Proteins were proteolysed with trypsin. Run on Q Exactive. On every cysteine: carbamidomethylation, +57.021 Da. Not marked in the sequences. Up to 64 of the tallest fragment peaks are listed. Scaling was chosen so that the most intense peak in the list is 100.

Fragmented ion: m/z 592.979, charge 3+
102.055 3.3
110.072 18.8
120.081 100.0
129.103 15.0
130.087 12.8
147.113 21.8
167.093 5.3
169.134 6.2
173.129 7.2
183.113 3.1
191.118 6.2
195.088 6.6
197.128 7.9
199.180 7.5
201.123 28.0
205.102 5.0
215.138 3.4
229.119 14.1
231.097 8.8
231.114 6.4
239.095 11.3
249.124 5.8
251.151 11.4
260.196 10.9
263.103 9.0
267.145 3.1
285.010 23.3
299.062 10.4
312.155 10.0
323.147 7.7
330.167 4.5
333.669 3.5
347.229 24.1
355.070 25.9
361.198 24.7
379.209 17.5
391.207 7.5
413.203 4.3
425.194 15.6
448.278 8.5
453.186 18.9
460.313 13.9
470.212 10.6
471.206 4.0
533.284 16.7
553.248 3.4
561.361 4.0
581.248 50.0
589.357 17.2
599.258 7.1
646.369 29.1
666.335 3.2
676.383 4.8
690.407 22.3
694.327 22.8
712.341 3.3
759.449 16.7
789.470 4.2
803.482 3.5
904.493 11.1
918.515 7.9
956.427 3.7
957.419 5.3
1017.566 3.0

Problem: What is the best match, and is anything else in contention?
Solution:
1. EFGHQIFDLTELSLK, probability 0.99

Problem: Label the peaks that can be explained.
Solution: imm(F) (120.081), b5-H2O (581.248), internal LS (201.123), y3 (347.229), b6-H2O (694.327), y6 (690.407), y1 (147.113), b4-H2O (453.186), imm(H) (110.072), internal HQI (379.209), y5 (589.357), y1-H2O (129.103), internal DL (229.119), y4 (460.313), y1-NH3 (130.087), y2 (260.196), internal FGHQ (470.212), internal DLT-H2O (312.155), internal FD (263.103), internal TE (231.097), y8 (918.515), internal LT-H2O (197.128), internal GHQ (323.147), internal LS-CO (173.129), b5 (599.258), internal GH (195.088), a2 (249.124), internal GH-CO (167.093), b8-NH3 (957.419), internal DLT (330.167), b4 (471.206), b8-H2O (956.427), y7 (803.482), internal LT (215.138), b6 (712.341), a1 (102.055), internal LS-H2O (183.113)

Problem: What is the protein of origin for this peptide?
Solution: Oligoendopeptidase F (TPE_0617, S5ZYI4, Treponema pedis), residues 119 to 133.

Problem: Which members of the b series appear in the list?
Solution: b4, b5 and b6.

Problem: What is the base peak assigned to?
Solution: The signal at m/z 120.081 is annotated imm(F): the immonium ion of phenylalanine.